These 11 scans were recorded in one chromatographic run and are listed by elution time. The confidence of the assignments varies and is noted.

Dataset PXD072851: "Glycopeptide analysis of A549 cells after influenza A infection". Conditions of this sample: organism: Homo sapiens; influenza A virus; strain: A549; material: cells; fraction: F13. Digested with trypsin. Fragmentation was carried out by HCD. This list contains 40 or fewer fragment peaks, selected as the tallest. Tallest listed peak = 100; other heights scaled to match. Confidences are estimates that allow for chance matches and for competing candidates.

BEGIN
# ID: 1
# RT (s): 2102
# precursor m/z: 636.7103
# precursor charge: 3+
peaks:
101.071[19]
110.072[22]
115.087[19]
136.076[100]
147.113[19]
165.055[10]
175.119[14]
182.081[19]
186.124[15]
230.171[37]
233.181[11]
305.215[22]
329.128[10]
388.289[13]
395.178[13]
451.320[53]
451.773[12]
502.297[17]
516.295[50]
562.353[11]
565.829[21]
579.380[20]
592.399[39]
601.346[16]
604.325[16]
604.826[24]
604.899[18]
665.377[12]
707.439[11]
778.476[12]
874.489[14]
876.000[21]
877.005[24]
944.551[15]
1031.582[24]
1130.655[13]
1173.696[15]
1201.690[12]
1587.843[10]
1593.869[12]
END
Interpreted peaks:
  451.320 y1 +K[TMTpro]
  579.380 y2 +Q
  707.439 y3 +Q
  778.476 y4 +A
  451.773 b5++
  1031.582 b6 +E
  516.295 b6++
  1130.655 b7 +V
  565.829 b7++
  1201.690 b8 +A
  601.346 b8++
  665.377 b9++ +Q
  562.353 y2-NH3
  1173.696 a8
  101.071 imm Q
  305.215 tag ion
Hits:
- [TMTpro]-RLQAEEVAQQK[TMTpro] [99%]

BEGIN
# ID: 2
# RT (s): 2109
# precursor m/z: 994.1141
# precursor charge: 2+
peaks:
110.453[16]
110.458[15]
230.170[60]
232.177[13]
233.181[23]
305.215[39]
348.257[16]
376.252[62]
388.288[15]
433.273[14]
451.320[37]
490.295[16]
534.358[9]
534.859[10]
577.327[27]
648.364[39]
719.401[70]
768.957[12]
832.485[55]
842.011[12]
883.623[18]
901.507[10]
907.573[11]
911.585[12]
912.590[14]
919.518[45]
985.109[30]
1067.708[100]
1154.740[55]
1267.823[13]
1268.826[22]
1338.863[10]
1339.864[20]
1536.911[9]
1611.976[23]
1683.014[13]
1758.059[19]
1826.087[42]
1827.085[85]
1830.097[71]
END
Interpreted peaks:
  451.320 y1 +K[TMTpro]
  883.623 y2 +K[TMTpro]
  1067.708 y4 +PS
  1154.740 y5 +S
  1267.823 y6 +L
  1338.863 y7 +A
  376.252 b1 +[TMTpro]-A
  433.273 b2 +G
  490.295 b3 +G
  577.327 b4 +S
  648.364 b5 +A
  719.401 b6 +A
  832.485 b7 +L
  919.518 b8 +S
  901.507 b8-H2O
  348.257 a1
  985.109 precursor-NH3++
  305.215 tag ion
  1268.826 y6 M+1
  1339.864 y7 M+1
Hits:
- [TMTpro]-AGGSAALSPSK[TMTpro]K[TMTpro] with an M+1 precursor [99%]

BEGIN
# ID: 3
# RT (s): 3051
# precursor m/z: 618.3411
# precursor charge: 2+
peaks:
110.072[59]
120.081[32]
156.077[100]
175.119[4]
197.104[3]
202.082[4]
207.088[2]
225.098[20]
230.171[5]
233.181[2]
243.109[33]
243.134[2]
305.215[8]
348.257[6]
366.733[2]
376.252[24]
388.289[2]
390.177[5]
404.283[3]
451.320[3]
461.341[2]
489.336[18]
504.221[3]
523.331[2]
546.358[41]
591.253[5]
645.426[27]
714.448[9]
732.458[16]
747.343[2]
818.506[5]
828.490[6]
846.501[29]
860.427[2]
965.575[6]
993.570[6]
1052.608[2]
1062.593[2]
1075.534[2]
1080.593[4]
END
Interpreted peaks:
  156.077 y1 +H
  243.109 y2 +S
  390.177 y3 +F
  504.221 y4 +N
  591.253 y5 +S
  747.343 y7 +GV
  860.427 y8 +L
  376.252 b1 +[TMTpro]-A
  489.336 b2 +L
  546.358 b3 +G
  645.426 b4 +V
  732.458 b5 +S
  846.501 b6 +N
  993.570 b7 +F
  1080.593 b8 +S
  225.098 y2-H2O
  714.448 b5-H2O
  828.490 b6-H2O
  1062.593 b8-H2O
  348.257 a1
  461.341 a2
  818.506 a6
  965.575 a7
  1052.608 a8
  202.082 int SN
  110.072 imm H
  120.081 imm F
  305.215 tag ion
Hits:
- [TMTpro]-ALGVSNFSH [99%]

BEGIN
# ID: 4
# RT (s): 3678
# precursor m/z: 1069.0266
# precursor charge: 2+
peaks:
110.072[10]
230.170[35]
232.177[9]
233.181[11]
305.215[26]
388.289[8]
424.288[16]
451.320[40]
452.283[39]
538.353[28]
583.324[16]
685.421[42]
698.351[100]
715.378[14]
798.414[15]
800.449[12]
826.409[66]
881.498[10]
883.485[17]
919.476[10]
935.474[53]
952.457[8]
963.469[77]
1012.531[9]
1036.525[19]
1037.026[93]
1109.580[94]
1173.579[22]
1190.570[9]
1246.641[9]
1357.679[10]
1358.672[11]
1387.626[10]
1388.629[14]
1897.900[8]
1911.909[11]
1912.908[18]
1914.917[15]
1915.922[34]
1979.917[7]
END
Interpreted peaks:
  451.320 y1 +K[TMTpro]
  538.353 y2 +S
  685.421 y3 +F
  800.449 y4 +D
  1173.579 y7 +PEM[Oxidation]
  452.283 b1 +[TMTpro]-F
  583.324 b2 +M
  698.351 b3 +D
  826.409 b4 +Q
  963.469 b5 +H
  883.485 y5-CH4SO
  1012.531 y6-CH4SO
  1109.580 y7-CH4SO
  1246.641 y8-CH4SO
  1387.626 b9-CH4SO
  424.288 a1
  798.414 a4
  935.474 a5
  1036.525 precursor-CH4SO++
  110.072 imm H
  305.215 tag ion
  1037.026 precursor-CH4SO++ M+1
  1388.629 b9-CH4SO M+1
Hits:
- [TMTpro]-FMDQHPEM[Oxidation]DFSK[TMTpro] with an M+1 precursor [99%]

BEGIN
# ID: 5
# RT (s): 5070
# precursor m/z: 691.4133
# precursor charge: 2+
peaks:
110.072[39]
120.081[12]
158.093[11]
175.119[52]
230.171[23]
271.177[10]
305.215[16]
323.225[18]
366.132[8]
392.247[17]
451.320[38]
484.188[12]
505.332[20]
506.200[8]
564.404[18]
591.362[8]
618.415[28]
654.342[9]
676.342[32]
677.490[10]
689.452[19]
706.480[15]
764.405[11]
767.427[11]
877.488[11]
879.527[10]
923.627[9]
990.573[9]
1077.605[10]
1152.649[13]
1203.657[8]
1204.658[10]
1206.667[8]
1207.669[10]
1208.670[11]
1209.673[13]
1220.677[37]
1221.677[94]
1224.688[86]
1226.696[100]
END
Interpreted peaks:
  175.119 y1 +R
  764.405 y6
  877.488 y7 +L
  990.573 y8 +L
  392.247 b1 +[TMTpro]-S
  505.332 b2 +L
  618.415 b3 +L
  689.452 b4 +A
  879.527 b5 +W[Trp->Kynurenin]
  158.093 y1-NH3
  271.177 y2-NH3
  676.342 y5-NH3
  305.215 tag ion
Hits:
- [TMTpro]-SLLAW[Trp->Kynurenin]QSLR [90%]

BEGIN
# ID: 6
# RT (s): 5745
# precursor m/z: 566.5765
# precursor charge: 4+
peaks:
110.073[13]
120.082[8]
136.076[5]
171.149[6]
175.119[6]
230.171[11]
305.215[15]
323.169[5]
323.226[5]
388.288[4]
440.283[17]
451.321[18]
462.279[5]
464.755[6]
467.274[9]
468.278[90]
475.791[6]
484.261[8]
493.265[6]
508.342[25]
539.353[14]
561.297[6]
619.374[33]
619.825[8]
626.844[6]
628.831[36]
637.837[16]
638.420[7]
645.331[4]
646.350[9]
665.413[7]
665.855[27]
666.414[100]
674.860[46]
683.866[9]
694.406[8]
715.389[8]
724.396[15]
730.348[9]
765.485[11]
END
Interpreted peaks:
  451.321 y1 +K[TMTpro]
  508.342 y2 +G
  464.755 y6++
  468.278 b1 +[TMTpro]-Y
  666.414 b3 +VV
  765.485 b4 +V
  440.283 a1
  539.353 a2
  638.420 a3
  136.076 imm Y
  305.215 tag ion
Hits:
- [TMTpro]-YVVVTGITPTPLGEGK[TMTpro], carrying an aluminium ion in place of three protons (+23.958 Da) at an undetermined site [40%]

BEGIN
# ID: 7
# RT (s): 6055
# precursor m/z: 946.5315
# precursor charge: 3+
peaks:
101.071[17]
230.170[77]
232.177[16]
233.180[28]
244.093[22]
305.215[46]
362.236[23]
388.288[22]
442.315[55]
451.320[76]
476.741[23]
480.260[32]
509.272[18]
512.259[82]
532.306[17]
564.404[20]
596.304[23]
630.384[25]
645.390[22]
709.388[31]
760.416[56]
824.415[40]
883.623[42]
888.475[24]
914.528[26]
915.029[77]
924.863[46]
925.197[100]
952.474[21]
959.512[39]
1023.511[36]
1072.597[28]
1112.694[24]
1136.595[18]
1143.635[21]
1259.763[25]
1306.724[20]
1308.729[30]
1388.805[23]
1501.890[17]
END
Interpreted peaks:
  451.320 y1 +K[TMTpro]
  883.623 y2 +K[TMTpro]
  442.315 y2++
  1112.694 y4 +ND
  1259.763 y5 +F
  630.384 y5++
  1388.805 y6 +E
  1501.890 y7 +L
  362.236 b1 +[TMTpro]-G
  509.272 b2 +M[Oxidation]
  596.304 b3 +S
  709.388 b4 +I
  824.415 b5 +D
  952.474 b6 +Q
  1023.511 b7 +A
  1136.595 b8 +L
  532.306 b3-CH4SO
  645.390 b4-CH4SO
  760.416 b5-CH4SO
  888.475 b6-CH4SO
  959.512 b7-CH4SO
  1072.597 b8-CH4SO
  1143.635 b9-CH4SO
  924.863 precursor-CH4SO+++
  101.071 imm Q
  305.215 tag ion
  925.197 precursor-CH4SO+++ M+1
Hits:
- [TMTpro]-GM[Oxidation]SIDQALAQLEFNDK[TMTpro]K[TMTpro] with an M+1 precursor [99%]

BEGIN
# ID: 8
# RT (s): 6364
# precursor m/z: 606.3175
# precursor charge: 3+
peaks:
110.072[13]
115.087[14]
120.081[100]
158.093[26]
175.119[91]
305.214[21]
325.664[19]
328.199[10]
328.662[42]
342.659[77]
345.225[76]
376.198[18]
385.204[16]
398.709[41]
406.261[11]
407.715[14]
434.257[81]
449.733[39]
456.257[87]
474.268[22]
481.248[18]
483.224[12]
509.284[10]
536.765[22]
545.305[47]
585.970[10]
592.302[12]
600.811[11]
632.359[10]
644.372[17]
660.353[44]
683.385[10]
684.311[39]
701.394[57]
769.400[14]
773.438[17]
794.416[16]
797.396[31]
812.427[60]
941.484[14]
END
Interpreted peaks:
  175.119 y1 +R
  345.225 y3 +GL
  474.268 y4 +E
  545.305 y5 +A
  644.372 y6 +V
  434.257 b1 +[TMTpro]-E
  684.311 b3 +PE[Cation:Al]
  797.396 b4 +L
  158.093 y1-NH3
  328.199 y3-NH3
  456.257 y4-H2O
  406.261 a1
  769.400 a4
  120.081 imm F
  305.214 tag ion
Hits:
- [TMTpro]-EPELFQTVAEGLR plus an aluminium ion in place of three protons (+23.958 Da), site not determined [90%]

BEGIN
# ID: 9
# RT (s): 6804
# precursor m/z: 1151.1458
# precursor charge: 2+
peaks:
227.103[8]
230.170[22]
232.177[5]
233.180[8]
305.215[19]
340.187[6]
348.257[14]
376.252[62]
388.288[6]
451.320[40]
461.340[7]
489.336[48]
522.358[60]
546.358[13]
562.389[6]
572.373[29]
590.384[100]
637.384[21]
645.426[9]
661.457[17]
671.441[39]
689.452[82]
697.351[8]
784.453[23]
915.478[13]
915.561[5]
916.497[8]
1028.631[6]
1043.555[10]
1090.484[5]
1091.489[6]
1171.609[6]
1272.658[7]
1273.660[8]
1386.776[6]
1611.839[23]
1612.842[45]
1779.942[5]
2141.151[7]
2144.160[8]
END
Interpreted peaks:
  451.320 y1 +K[TMTpro]
  522.358 y2 +A
  637.384 y3 +D
  784.453 y4 +F
  1043.555 y6 +QM
  1171.609 y7 +Q
  1272.658 y8 +T
  1611.839 y11 +PEL
  376.252 b1 +[TMTpro]-A
  489.336 b2 +L
  590.384 b3 +T
  689.452 b4 +V
  1028.631 b7 +PEL
  572.373 b3-H2O
  671.441 b4-H2O
  348.257 a1
  461.340 a2
  562.389 a3
  661.457 a4
  227.103 int PE
  340.187 int PEL
  697.351 int PELTQQ
  305.215 tag ion
  1273.660 y8 M+1
  1612.842 y11 M+1
Hits:
- [TMTpro]-ALTVPELTQQMFDAK[TMTpro] with an M+1 precursor [90%]

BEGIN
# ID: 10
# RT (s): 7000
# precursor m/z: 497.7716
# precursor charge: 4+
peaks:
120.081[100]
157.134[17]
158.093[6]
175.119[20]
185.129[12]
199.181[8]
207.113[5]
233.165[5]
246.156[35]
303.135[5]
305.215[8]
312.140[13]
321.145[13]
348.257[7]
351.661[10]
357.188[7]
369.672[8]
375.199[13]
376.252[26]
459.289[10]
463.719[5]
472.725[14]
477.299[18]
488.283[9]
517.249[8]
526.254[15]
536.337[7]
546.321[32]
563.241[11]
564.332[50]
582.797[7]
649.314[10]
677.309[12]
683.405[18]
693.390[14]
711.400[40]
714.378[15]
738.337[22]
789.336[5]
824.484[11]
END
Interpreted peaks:
  175.119 y1 +R
  246.156 y2 +A
  375.199 y3 +E
  488.283 y4 +L
  321.145 y5++ +E[Cation:Al]
  738.337 y6 +P
  369.672 y6++
  526.254 y9++ +ALE
  582.797 y10++ +L
  376.252 b1 +[TMTpro]-A
  477.299 b2 +T
  564.332 b3 +S
  711.400 b4 +F
  824.484 b5 +L
  158.093 y1-NH3
  357.188 y3-H2O
  312.140 y5-H2O++
  517.249 y9-H2O++
  459.289 b2-H2O
  546.321 b3-H2O
  693.390 b4-H2O
  348.257 a1
  536.337 a3
  683.405 a4
  157.134 int LA-CO
  185.129 int LA
  120.081 imm F
  305.215 tag ion
Hits:
- [TMTpro]-ATSFLLALEPELEAR with an aluminium ion in place of three protons (+23.958 Da); the site is not settled [90%]

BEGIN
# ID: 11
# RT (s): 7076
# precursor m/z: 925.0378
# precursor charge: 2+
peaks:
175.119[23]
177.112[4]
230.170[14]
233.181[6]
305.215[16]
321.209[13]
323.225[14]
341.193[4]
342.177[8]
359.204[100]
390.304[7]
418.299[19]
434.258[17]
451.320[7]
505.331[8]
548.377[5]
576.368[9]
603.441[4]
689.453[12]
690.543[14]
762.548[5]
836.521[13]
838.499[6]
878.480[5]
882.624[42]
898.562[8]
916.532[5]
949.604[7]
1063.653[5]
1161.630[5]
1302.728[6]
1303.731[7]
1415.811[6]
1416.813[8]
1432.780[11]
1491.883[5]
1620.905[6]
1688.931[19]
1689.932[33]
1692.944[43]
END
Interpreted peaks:
  175.119 y1 +R
  434.258 b1 +[TMTpro]-E
  305.215 tag ion
Hits:
- [TMTpro]-EIC[Carbamidomethyl]AVLAAVTEVIR with an M+1 precursor [50%]
- [TMTpro]-LESLLMQRQGLTR [15%]